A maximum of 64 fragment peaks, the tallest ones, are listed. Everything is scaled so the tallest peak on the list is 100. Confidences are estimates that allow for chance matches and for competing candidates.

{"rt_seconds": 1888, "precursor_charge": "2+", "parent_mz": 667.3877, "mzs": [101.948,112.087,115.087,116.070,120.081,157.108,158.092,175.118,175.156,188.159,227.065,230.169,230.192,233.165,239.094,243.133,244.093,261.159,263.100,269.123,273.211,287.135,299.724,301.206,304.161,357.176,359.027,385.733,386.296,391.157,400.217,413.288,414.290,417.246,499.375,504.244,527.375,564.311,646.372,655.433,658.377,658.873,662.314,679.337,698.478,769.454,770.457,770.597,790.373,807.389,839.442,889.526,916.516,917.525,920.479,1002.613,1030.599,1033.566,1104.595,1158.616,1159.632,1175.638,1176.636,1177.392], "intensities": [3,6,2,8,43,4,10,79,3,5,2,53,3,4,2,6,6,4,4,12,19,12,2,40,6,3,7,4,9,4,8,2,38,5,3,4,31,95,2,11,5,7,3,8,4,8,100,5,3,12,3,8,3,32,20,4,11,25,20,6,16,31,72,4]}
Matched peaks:
m/z 175.118: y1 +R
m/z 304.161: y2 +E
m/z 417.246: y3 +L
m/z 564.311: y4 +F
m/z 679.337: y5 +D
m/z 807.389: y6 +Q
m/z 920.479: y7 +L
m/z 1033.566: y8 +L
m/z 301.206: b1 +(+229.16)-A
m/z 414.290: b2 +L
m/z 527.375: b3 +L
m/z 655.433: b4 +Q
m/z 770.457: b5 +D
m/z 917.525: b6 +F
m/z 1030.599: b7 +L
m/z 157.108: y1-H2O
m/z 158.092: y1-NH3
m/z 287.135: y2-NH3
m/z 400.217: y3-NH3
m/z 662.314: y5-NH3
m/z 790.373: y6-NH3
m/z 273.211: a1
m/z 386.296: a2
m/z 499.375: a3
m/z 889.526: a6
m/z 1002.613: a7
m/z 658.377: prec-H2O++
m/z 658.873: prec-NH3++
m/z 233.165: internal FL-CO
m/z 243.133: internal LE
m/z 244.093: internal QD
m/z 261.159: internal FL
m/z 263.100: internal DF
m/z 357.176: internal LQD
m/z 391.157: internal QDF
m/z 504.244: internal LQDF
m/z 112.087: imm R-NH3
m/z 120.081: imm F
m/z 230.169: intact tag
Leading candidate: (+229.16)-ALLQDFLER (99%)
Modified residues: a TMT 6/10/11-plex tag on the N-terminus
Elemental formula: C58[13C]4H101N14[15N]O17
Calculated mass: 1332.7604 Da
Matched intensity: 76%
Bond coverage: 8 of 8
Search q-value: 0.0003
Protein match: Zinc finger C3HC-type containing 1 (ZC3HC1, A0A8V0XQU1)
Position in protein: 169-177
Observed mass: 1332.761 Da
Stretches of unproven order: none

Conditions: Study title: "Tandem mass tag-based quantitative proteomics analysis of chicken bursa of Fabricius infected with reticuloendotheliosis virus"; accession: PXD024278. Species: Gallus gallus. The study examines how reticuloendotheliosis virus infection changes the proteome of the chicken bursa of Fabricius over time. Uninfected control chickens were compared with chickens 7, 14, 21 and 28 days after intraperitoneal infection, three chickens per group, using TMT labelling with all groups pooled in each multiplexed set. Recorded for this sample: strain: specific-pathogen-free chicken; material: bursa of Fabricius; fraction: 5. Digestion was done with trypsin. Mass spectrometer: Q Exactive Plus. Fragmentation method: HCD.